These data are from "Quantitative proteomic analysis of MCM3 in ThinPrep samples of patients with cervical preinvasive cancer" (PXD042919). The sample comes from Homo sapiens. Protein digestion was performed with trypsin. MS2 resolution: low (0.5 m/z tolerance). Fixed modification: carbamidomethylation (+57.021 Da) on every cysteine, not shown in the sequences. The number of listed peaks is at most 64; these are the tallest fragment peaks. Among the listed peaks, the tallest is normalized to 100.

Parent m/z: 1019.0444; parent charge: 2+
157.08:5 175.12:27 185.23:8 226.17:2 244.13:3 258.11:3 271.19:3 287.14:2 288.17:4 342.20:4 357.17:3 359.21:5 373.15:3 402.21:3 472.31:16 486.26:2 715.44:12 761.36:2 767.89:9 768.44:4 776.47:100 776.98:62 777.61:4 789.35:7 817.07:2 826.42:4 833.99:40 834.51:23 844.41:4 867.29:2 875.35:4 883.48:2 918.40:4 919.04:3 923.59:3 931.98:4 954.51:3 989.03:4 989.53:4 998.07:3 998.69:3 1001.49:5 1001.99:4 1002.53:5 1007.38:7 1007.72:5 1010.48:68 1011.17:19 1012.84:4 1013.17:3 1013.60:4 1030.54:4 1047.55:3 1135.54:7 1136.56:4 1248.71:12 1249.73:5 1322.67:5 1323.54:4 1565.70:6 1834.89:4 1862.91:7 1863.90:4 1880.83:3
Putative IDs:
#1 LAADDFRLKYENELALR | 99%
Modifications: none; Elemental formula: C91H145N25O28; Monoisotopic mass: 2036.0691 Da; Precursor mass error: +2.5 ppm; Matched intensity: 66%; Precursor neutral mass: 2036.074 Da; Stretches of unproven order: L1-A2, A3-D4, F6-R7, N12-E13
Peak labels:
157.08 5 none
175.12 27 y(1)
185.23 8 b(2)
226.17 2 none
244.13 3 none
258.11 3 none
271.19 3 y(2)-NH3
287.14 2 none
288.17 4 y(2)
342.20 4 y(3)-NH3
357.17 3 none
359.21 5 y(3)
373.15 3 none
402.21 3 none
472.31 16 y(4)
486.26 2 b(5)
715.44 12 y(6)
761.36 2 a(7)
767.89 9 y(12)-H2O 2+ or y(12)-NH3 2+
768.44 4 none
776.47 100 y(12) 2+
776.98 62 none
777.61 4 none
789.35 7 b(7)
817.07 2 none
826.42 4 y(7)-H2O
833.99 40 y(13) 2+
834.51 23 none
844.41 4 y(7)
867.29 2 none
875.35 4 none
883.48 2 none
918.40 4 none
919.04 3 none
923.59 3 none
931.98 4 b(16) 2+
954.51 3 none
989.03 4 none
989.53 4 y(8)-H2O
998.07 3 none
998.69 3 none
1001.49 5 none
1001.99 4 none
1002.53 5 a(9)
1007.38 7 y(8)
1007.72 5 none
1010.48 68 precursor-H2O 2+
1011.17 19 none
1012.84 4 none
1013.17 3 none
1013.60 4 none
1030.54 4 b(9)
1047.55 3 none
1135.54 7 y(9)
1136.56 4 y(9) iso1
1248.71 12 y(10)
1249.73 5 y(10) iso1
1322.67 5 b(11)
1323.54 4 b(11) iso1
1565.70 6 b(13)
1834.89 4 y(15)-H2O
1862.91 7 b(16)
1863.90 4 b(16) iso1
1880.83 3 none